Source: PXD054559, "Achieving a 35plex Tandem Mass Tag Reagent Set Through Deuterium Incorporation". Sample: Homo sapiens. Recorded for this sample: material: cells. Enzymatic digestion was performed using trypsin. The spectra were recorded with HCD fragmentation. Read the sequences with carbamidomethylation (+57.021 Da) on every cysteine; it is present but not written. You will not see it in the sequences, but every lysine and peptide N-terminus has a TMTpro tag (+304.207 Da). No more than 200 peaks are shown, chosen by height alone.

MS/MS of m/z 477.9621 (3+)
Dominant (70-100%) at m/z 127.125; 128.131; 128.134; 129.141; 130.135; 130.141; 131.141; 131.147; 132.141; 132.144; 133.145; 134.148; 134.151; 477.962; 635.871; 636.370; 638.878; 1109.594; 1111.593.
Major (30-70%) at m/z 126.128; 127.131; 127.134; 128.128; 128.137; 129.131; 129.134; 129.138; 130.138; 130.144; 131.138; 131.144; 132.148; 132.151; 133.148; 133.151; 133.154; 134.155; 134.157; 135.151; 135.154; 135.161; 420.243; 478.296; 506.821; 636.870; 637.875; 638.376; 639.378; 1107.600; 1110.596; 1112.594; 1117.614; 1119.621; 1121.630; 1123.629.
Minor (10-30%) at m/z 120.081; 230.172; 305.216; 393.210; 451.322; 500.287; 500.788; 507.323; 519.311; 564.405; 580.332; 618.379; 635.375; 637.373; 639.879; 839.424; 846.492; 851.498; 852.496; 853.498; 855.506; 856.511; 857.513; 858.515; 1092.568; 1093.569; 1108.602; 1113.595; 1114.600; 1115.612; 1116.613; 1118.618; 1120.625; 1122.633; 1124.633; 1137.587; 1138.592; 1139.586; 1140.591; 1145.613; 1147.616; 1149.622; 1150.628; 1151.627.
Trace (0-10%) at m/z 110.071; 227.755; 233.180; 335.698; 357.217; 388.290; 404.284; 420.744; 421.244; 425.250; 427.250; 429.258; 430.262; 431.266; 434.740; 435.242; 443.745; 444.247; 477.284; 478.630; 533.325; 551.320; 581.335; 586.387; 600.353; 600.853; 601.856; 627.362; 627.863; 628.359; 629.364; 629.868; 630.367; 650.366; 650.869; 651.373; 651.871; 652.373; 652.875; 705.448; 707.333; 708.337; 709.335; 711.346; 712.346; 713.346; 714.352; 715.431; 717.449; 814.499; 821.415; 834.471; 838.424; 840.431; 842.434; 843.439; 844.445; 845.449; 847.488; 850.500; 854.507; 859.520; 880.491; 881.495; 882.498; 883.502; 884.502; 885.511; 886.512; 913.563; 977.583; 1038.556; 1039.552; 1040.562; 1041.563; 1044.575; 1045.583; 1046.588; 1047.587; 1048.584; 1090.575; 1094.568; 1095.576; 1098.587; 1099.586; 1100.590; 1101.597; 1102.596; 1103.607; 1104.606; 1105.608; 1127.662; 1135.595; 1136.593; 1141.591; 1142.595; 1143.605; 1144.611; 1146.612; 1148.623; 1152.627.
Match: DVVVELK with a sodium ion in place of a proton (+21.982 Da) (unlocalised) (0.40); none of these (0.60)
Observed mass: 1430.864 Da
Fragment ions:
reporter: 129.14
p(3+): 477.96
reporter: 131.14
reporter: 134.15
reporter: 134.15
reporter: 128.13
reporter: 131.15
reporter: 133.15
reporter: 128.13
reporter: 127.13
reporter: 132.14
reporter: 132.14
reporter: 130.14
reporter: 130.14
reporter: 133.15
reporter: 132.15
reporter: 127.13
reporter: 130.14
reporter: 128.14
reporter: 129.13
reporter: 132.15
reporter: 133.15
reporter: 130.14
reporter: 135.15
reporter: 129.13
reporter: 126.13
reporter: 127.13
reporter: 135.16
reporter: 128.13
reporter: 131.14
p(3+)+i: 478.30
reporter: 131.14
reporter: 135.15
reporter: 133.15
reporter: 134.16
reporter: 134.16
reporter: 129.14
y6(2+): 506.82
b1: 420.24
y6(2+)+i: 507.32
whole tag: 305.22
y1: 451.32
b2: 519.31
y2: 564.41
b3: 618.38
b1+i: 421.24
y4: 814.50
p(3+)+2i: 478.63
b4: 717.45
y5: 913.56
y3: 715.43